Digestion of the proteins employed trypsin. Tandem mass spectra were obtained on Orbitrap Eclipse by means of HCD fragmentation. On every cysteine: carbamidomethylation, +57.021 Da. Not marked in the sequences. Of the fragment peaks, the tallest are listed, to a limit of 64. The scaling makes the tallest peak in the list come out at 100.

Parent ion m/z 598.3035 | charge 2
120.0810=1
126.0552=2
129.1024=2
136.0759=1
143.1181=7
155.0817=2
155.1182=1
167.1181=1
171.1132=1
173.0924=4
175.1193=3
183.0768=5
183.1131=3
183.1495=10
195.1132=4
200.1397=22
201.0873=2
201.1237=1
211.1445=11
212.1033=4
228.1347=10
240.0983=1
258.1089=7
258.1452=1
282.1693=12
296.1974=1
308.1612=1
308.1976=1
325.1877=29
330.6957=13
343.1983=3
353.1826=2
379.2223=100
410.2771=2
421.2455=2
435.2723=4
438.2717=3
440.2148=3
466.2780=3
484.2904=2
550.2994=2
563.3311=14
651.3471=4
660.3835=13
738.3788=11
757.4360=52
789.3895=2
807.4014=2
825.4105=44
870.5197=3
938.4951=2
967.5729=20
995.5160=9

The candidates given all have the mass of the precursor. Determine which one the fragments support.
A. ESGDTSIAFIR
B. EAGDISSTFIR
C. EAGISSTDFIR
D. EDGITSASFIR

Candidate C: EAGISSTDFIR.

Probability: 0.99
Peak identities:
175.1193	y1
435.2723	y3
550.2994	y4
651.3471	y5
738.3788	y6
825.4105	y7
938.4951	y8
995.5160	y9
201.0873	b2
258.1089	b3
807.4014	y7-H2O
183.0768	b2-H2O
240.0983	b3-H2O
353.1826	b4-H2O
440.2148	b5-H2O
173.0924	a2
258.1452	internal-GIS
120.0810	imm(F)
Probable second peptide in the scan: NLPLPPPPPPR [z=2] - b2 228.1347, b3 325.1877, b4 438.2717, y4 466.2780, y5 563.3311, y6 660.3835, y7 757.4360, y8 870.5197, y9 967.5729